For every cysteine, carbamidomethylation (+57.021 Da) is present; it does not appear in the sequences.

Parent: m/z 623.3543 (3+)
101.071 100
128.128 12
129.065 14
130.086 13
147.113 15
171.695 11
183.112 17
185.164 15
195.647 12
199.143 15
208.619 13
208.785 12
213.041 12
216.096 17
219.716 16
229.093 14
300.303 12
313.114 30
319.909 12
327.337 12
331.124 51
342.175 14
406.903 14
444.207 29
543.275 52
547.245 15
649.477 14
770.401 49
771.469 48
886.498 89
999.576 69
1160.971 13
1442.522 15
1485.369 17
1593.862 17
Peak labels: y1 (147.113), y7 (771.469), y8 (886.498), y9 (999.576), b3 (331.124), b4 (444.207), b5 (543.275), b7 (770.401), y1-17 (130.086), b3-18 (313.114), internal VV (199.143), internal SQ (216.096), internal NN (229.093), internal LNN (342.175), Imm-Q (101.071)
Candidate peptides:
  DSQIVQVVLDGLNNILK [very strong, 99%]
Molecular formula: C82H142N22O27
Calculated mass: 1867.0415 Da
Intensity explained: 69%
Bond coverage: 8 of 16
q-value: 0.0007
From protein: Importin subunit alpha (bma-ima-3, A0A0K0JBS4)
Location: 423-439

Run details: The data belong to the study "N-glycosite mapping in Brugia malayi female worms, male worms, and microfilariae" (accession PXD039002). Sample organism: Brugia malayi. The study maps N-linked glycosylation sites across the proteome of the filarial parasite Brugia malayi at three host stages: adult female worms, adult male worms and microfilariae. Tryptic peptides were deglycosylated with PNGase F in 18O water, either without enrichment (total) or after Fbs1-GYR enrichment of N-glycopeptides. Each stage sample was a pooled lysate analysed in technical triplicate. Protease for the digest: trypsin. MS2 spectra: HCD, acquired on Q Exactive.